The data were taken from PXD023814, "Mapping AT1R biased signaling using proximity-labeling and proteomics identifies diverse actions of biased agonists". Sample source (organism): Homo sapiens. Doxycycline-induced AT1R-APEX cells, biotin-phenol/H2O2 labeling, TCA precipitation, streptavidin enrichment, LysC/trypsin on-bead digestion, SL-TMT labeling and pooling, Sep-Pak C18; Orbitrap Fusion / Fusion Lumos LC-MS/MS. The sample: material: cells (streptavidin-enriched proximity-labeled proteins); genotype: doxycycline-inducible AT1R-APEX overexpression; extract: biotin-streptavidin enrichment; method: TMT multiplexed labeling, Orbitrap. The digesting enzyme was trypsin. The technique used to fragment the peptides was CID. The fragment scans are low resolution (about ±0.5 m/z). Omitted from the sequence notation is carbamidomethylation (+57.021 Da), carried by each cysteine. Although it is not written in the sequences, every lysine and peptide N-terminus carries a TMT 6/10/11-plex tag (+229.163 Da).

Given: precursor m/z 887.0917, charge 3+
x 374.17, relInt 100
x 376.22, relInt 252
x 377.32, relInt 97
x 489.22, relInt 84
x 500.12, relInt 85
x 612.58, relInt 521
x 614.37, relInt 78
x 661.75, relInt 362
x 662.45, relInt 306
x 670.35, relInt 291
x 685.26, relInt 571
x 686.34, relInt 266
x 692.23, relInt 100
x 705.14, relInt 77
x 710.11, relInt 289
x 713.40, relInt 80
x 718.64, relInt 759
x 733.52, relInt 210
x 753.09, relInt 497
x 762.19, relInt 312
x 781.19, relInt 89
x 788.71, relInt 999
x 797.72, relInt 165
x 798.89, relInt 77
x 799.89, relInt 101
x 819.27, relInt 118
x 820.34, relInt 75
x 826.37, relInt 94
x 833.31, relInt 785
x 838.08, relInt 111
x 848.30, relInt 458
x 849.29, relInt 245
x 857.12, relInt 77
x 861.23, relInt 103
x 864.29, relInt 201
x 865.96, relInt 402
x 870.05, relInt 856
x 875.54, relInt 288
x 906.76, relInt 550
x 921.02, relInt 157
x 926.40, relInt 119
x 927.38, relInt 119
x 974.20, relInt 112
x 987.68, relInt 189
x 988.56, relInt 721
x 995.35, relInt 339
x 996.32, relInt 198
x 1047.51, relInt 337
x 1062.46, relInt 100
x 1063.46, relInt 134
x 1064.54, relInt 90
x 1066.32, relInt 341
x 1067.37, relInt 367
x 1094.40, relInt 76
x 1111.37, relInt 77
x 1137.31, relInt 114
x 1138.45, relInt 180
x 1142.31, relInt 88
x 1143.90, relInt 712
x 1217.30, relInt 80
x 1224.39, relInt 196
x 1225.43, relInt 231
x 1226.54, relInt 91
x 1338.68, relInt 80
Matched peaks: 374.17 -> y3 +FAH, 685.26 -> y6 +PDV, 848.30 -> y7 +Y, 995.35 -> y8 +M[Oxidation], 1066.32 -> y9 +A, 1137.31 -> y10 +A, 1224.39 -> y11 +S, 781.19 -> b5, 661.75 -> b10^2, 762.19 -> b12^2 +LS, 797.72 -> b13^2 +A, 833.31 -> b14^2 +A, 906.76 -> b15^2 +M[Oxidation], 1094.40 -> b18^2 +YPD, 1143.90 -> b19^2 +V, 1217.30 -> b20^2 +F, 864.29 -> b6-H2O, 612.58 -> y11^2 or b9^2, 718.64 -> b11^2 or y13^2, 686.34 -> y6+i, 849.29 -> y7+i, 996.32 -> y8+i
ID: HGEEVTPEDVLSAAM[Oxidation]YPDVFAH (prob. 99%)
Precursor mass error: +2.2 ppm; Share of listed intensity explained: 45%; Bonds covered: 11 of 21; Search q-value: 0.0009; Organism: Homo sapiens; Measured neutral mass: 2658.253 Da; Termini: one end was not made by the enzyme; Stretches of unproven order: H1-V5, T6-V10, P17-D18, A21-H22